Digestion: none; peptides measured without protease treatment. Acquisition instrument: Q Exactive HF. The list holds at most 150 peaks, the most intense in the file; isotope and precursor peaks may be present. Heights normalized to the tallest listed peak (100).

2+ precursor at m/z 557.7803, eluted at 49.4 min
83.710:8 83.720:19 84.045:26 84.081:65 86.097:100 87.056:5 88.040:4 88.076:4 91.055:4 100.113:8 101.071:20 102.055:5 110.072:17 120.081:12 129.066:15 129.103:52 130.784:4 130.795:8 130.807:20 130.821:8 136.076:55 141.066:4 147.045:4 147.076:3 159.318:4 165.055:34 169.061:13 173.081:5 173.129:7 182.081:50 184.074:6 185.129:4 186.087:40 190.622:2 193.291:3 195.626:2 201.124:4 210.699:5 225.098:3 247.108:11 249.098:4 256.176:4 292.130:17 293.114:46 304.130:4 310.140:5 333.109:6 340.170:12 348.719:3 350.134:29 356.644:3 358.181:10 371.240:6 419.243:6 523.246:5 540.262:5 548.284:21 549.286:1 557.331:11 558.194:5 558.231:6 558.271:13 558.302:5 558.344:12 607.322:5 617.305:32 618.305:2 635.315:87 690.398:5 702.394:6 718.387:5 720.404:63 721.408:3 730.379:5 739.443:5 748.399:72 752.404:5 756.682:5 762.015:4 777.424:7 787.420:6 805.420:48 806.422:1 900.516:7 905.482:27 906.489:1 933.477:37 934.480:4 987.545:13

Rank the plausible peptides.
RVYESIGQY
Confidence: confident
Next best: none found

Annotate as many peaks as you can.
182.081 y1+, 310.140 y2+, 256.176 b2+, 419.243 b3+, 548.284 b4+, 635.315 b5+, 748.399 b6+, 805.420 b7+, 933.477 b8+, 292.130 y2-H2O+, 293.114 y2-NH3+, 350.134 y3-NH3+, 617.305 b5-H2O+, 607.322 a5+, 720.404 a6+, 777.424 a7+, 905.482 a8+, 173.129 internal SI-CO, 186.087 internal GQ, 201.124 internal SI, 84.045 imm(E-H2O), 86.097 imm(L/I), 101.071 imm(Q), 102.055 imm(E), 136.076 imm(Y), 549.286 b4+ isotope, 618.305 b5-H2O+ isotope, 721.408 a6+ isotope, 806.422 b7+ isotope, 906.489 a8+ isotope, 934.480 b8+ isotope

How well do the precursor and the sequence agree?
Error +0.5 ppm vs. calculated m/z 557.7800.

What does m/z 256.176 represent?
For m/z 256.176, the assignment is b2+: the first 2 residues (RV), charge 1+.

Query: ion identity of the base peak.
m/z 86.097 = imm(L/I); the immonium ion of leucine or isoleucine.